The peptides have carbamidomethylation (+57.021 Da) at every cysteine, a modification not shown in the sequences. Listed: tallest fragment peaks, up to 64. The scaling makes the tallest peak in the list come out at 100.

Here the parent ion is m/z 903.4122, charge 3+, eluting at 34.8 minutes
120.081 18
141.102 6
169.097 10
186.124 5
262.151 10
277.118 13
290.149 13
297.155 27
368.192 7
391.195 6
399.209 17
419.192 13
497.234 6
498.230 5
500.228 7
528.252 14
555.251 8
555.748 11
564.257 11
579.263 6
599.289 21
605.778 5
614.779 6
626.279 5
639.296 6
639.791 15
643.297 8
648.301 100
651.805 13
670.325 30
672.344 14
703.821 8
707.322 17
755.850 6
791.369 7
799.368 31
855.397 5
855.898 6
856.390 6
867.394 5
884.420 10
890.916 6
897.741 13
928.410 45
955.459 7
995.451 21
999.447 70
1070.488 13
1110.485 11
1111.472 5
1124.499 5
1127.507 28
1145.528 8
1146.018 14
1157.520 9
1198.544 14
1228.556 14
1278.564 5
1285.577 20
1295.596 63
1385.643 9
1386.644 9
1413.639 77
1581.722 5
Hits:
1) AAFEPRPGEDSAGQPAQAEEAAEHSR (confidence 99%)
Mods: none
Formula: C112H170N36O43
Mass error: -2.8 ppm
Taxon: Homo sapiens
Residues the ladder does not order: A1-F3, P5-R6, P7-E9, S25-R26
Fragment ions: 120.08 immonium F, 141.10 int(PA-CO), 169.10 int(PA), 262.15 y(2), 277.12 int(FE), 290.15 b(3), 297.16 int(QPA), 368.19 int(PAQA), 391.20 a(4), 399.21 y(3), 419.19 b(4), 497.23 int(PAQAE), 498.23 b(5)-H2O, 500.23 y(9)++, 528.25 y(4), 555.25 y(10)-H2O++, 555.75 y(10)-NH3++, 564.26 y(10)++, 579.26 b(11)++, 599.29 y(5), 605.78 b(12)-H2O++, 614.78 b(12)++, 626.28 int(PAQAEE), 639.30 y(12)-H2O++, 639.79 y(12)-NH3++, 643.30 b(13)++, 648.30 y(12)++, 670.33 y(6), 672.34 b(6), 703.82 y(13)-NH3++, 707.32 b(14)++, 755.85 b(15)++, 791.37 b(16)++, 799.37 y(7), 855.40 b(17)++, 855.90 b(17)++ isotope, 890.92 b(18)++, 897.74 precursor-NH3+++, 928.41 y(8), 955.46 b(9), 999.45 y(9), 1070.49 b(10), 1110.49 y(10)-NH3, 1127.51 y(10), 1145.53 y(22)++, 1157.52 b(11), 1198.54 y(11), 1228.56 b(12), 1278.56 y(12)-NH3, 1285.58 b(13), 1295.60 y(12), 1385.64 a(14), 1386.64 a(14) isotope, 1413.64 b(14), 1581.72 b(16)

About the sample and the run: Source organism: Homo sapiens. Proteolysis: trypsin. The peptide ions were fragmented by HCD.